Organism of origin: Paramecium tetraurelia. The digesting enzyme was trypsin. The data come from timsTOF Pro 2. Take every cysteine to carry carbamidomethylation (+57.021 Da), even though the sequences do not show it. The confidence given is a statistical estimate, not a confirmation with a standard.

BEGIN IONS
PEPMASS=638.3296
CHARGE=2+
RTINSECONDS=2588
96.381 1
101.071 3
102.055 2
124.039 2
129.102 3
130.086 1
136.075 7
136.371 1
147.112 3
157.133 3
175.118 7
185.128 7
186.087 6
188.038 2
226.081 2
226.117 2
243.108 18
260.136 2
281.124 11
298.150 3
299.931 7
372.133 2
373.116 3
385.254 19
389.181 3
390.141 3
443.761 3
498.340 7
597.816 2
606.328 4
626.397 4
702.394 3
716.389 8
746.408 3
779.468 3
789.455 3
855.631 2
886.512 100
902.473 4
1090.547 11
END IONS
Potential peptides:
* ANGM[+15.9949]PYQIPIR 99%
Mods: oxidation on M4
Molecular formula: C56H90N16O16S
Monoisotopic mass: 1274.6441 Da
Error: +0.4 ppm
Explained intensity: 69%
Backbone bonds with an ion: 8 of 10
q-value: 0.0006
Stretches of unproven order: A1-N2, P9-I10
What each peak is:
* 886.512 = y7
* 385.254 = y3
* 243.108 = b3
* 175.118 = y1
* 136.075 = Y immonium
* 498.340 = y4
* 186.087 = b2
* 626.397 = y5
* 606.328 = precursor-CH4SO 2+
* 390.141 = b4
* 789.455 = y6
* 373.116 = b4-NH3
* 101.071 = Q immonium
* 443.761 = y7 2+
* 389.181 = PYQ internal
* 372.133 = b4-H2O
* 226.081 = b3-NH3